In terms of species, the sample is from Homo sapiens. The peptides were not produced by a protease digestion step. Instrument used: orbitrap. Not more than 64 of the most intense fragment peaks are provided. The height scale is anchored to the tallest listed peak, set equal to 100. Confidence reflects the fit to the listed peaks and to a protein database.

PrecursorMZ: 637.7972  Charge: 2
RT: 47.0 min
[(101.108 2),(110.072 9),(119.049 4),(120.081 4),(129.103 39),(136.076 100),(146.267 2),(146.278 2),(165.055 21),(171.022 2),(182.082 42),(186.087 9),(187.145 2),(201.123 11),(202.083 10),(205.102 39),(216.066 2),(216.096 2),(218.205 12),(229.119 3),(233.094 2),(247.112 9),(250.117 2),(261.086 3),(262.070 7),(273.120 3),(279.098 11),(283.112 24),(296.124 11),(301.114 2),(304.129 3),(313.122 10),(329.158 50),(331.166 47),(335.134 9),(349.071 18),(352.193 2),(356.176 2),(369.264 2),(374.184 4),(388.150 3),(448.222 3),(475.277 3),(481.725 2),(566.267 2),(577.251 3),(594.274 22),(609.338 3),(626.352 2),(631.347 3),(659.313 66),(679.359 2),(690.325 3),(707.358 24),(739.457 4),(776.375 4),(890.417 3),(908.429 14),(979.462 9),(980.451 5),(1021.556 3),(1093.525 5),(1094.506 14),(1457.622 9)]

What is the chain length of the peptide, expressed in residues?
It contains 11 residues.

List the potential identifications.
KMNGYISNANY 99%

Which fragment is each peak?
136.076 = Imm-Y, 182.082 = y1, 707.358 = b6, 594.274 = b5, 908.429 = b8, 279.098 = y2-NH3, 296.124 = y2, 335.134 = NGY internal, 979.462 = b9, 1093.525 = b10, 374.184 = b3, 776.375 = b7-H2O, 448.222 = NGYI internal, 273.120 = SNA internal, 577.251 = b5-NH3, 690.325 = b6-NH3, 890.417 = b8-H2O, 679.359 = a6, 481.725 = b9-NH3++, 101.108 = a1, 356.176 = b3-H2O

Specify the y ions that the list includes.
y1 and y2.

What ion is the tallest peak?
At m/z 136.076: Imm-Y, corresponding to the immonium ion of tyrosine.

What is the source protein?
DNA mismatch repair protein Mlh1 (MLH1, P40692), residues 241 to 251.

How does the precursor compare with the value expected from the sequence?
A theoretical m/z of 637.7953 puts the error at +2.9 ppm.